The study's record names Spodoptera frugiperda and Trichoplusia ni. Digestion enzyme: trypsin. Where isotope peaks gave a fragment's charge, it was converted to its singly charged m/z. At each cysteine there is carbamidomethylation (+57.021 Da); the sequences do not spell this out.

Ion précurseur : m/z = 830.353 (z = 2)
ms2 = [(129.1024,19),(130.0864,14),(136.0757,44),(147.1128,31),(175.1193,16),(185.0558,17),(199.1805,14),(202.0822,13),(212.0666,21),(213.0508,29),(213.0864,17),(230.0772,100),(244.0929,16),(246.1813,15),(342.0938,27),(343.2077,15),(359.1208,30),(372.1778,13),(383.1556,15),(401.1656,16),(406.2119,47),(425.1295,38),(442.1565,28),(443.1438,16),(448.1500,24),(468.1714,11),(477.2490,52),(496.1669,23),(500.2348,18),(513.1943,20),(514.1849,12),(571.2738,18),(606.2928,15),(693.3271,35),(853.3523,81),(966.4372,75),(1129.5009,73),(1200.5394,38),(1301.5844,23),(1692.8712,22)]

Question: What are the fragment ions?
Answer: y1-H2O 129.1024; y1-NH3 130.0864; imm Y 136.0757; y1 147.1128; a2 202.0822; b2-H2O 212.0666; b2-NH3 213.0508; b2 230.0772; internal NE 244.0929; y2 246.1813; b3-NH3 342.0938; b3 359.1208; y3 406.2119; b4-H2O 442.1565; b4-NH3 443.1438; internal CSEA 448.1500; y4 477.2490; b5-H2O 513.1943; y5 606.2928; y6 693.3271; y7 853.3523; y8 966.4372; y9 1129.5009; y10 1200.5394; y11 1301.5844

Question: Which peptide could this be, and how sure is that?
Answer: DNETAYLCSEACVK, probability 99%

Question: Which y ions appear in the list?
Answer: y1, y2, y3, y4, y5, y6, y7, y8, y9, y10 and y11.

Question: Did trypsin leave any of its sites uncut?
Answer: No site was missed.

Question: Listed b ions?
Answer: b2 and b3.